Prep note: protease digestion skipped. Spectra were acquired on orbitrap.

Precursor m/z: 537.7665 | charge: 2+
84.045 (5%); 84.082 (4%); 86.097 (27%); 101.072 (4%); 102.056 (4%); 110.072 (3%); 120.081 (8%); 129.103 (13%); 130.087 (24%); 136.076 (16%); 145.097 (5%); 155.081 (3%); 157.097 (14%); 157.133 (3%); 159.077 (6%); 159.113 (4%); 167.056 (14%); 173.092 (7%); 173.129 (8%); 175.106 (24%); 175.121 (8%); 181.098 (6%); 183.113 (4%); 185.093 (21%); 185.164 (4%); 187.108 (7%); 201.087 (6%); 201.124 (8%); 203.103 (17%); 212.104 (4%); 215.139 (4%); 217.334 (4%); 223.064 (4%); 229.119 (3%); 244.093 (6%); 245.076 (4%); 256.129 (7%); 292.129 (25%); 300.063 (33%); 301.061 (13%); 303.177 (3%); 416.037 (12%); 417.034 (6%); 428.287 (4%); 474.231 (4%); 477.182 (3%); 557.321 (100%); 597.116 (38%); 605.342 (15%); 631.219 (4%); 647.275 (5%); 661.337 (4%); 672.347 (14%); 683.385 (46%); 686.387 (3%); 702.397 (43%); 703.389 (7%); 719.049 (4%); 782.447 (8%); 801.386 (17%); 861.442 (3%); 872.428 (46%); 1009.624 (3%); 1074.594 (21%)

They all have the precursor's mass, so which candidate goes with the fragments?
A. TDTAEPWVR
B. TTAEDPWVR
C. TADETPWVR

Candidate B: TTAEDPWVR. Matched b and y ions per candidate: 2 for A, 6 for B and 3 for C.

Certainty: 98%
Fragment annotation: {"imm(E-H2O)": 84.05, "imm(E)": 102.06, "a2": 175.11, "y1": 175.12, "b2-H2O": 185.09, "b2": 203.10, "b3-H2O": 256.13, "y4": 557.32, "y5": 672.35, "y6": 801.39, "y7": 872.43}